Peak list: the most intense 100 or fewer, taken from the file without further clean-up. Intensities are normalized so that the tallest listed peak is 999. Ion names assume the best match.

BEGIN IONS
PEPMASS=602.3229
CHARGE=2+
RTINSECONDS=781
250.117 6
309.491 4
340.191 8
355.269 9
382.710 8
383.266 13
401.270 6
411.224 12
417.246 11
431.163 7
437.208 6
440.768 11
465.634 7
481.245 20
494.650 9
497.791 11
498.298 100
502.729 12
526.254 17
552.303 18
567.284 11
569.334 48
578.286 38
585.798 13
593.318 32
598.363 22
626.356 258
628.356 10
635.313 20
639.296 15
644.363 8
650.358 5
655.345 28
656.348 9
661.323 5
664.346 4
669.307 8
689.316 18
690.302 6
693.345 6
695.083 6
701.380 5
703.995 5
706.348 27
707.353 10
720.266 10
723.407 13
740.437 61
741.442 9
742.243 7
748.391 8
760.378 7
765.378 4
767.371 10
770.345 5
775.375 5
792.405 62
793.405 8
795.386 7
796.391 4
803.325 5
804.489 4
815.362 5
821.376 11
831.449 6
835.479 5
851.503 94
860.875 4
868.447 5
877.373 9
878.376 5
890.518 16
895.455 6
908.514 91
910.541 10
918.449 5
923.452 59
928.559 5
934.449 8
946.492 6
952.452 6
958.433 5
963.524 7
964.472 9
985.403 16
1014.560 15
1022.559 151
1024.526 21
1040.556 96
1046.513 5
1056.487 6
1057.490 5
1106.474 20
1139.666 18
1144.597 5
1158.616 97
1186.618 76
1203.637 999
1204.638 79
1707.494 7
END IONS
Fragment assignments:
mz,ion
481.245,y4
578.286,y5 +P
635.313,y6 +G
706.348,y7 +A
821.376,y8 +D
934.449,y9 +I
383.266,b3 +RII
498.298,b4 +D
569.334,b5 +A
626.356,b6 +G
723.407,b7 +P
851.503,b8 +K
908.514,b9 +G
1022.559,b10 +N
689.316,y7-NH3
552.303,b5-NH3
417.246,b8-H2O++
890.518,b9-H2O
355.269,a3
598.363,a6
593.318,parent-H2O++
1203.637,parent
340.191,GPKG internal
707.353,y7 isotope
1204.638,parent isotope
Matches:
#1 RIIDAGPKGNY - very high
Mods: none; Chemical formula: C53H86N16O16; Matched intensity: 67%; Cleavages seen: 9 of 10; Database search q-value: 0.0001; Neutral mass: 1202.631 Da; Residues whose order the peaks leave open: R1-I2

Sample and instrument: Material from Homo sapiens was analysed. Recorded for this sample: material: pleural effusion cells; clinical group: epithelioid malignant pleural mesothelioma; extract: HLA class I peptides (W6/32 immunoprecipitation). Digestion protocol: none (no protease). Mass spectrometer: Bruker Daltonics timsTOF series.